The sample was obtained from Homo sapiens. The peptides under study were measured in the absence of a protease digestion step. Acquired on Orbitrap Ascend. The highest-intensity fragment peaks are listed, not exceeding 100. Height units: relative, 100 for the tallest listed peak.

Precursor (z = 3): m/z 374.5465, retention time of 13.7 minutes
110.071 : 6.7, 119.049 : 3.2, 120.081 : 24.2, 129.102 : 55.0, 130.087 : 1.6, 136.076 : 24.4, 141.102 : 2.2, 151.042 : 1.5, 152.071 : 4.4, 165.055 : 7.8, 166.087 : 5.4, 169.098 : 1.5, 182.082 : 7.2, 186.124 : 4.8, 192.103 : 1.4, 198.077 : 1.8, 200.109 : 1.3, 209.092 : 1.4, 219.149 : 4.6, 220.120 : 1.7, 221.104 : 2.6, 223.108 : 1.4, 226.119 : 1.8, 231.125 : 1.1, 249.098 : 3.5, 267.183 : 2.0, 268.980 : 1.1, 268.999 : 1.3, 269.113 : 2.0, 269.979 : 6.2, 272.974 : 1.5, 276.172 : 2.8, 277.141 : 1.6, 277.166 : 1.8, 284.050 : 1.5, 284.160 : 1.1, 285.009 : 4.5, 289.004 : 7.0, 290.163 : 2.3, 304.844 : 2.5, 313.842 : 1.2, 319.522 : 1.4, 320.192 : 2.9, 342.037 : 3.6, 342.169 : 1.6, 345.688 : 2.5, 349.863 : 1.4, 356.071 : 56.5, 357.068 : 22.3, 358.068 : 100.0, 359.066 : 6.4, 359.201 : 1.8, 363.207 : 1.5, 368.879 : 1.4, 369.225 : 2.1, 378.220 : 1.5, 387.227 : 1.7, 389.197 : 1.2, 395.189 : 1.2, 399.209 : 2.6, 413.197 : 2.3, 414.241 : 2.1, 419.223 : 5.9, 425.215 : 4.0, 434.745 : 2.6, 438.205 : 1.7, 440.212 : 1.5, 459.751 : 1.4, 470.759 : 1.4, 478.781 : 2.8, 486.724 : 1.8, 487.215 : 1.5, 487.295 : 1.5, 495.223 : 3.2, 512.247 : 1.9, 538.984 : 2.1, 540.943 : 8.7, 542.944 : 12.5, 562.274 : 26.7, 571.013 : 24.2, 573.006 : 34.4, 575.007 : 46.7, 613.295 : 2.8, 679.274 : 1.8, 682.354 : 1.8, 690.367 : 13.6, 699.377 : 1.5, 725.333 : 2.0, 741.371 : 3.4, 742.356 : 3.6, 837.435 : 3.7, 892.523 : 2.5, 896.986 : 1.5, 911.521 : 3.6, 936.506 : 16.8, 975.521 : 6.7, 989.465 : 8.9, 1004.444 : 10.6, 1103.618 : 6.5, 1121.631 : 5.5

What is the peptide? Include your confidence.
1) GKVFKHRSY | secure

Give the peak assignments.
110.071 (imm H), 120.081 (imm F), 136.076 (imm Y), 169.098 (b2-NH3), 182.082 (y1), 186.124 (b2), 267.183 (b3-H2O), 269.113 (y2), 345.688 (y5^2+), 419.223 (y6^2+), 425.215 (y3), 459.751 (y7-H2O^2+), 562.274 (y4), 690.367 (y5), 837.435 (y6), 936.506 (y7)

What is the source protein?
Zinc finger protein 805 (ZNF805, Q5CZA5), residues 349 to 357 (not unique: other genes encoding it, 1).

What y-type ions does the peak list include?
y1, y2, y3, y4, y5, y6 and y7.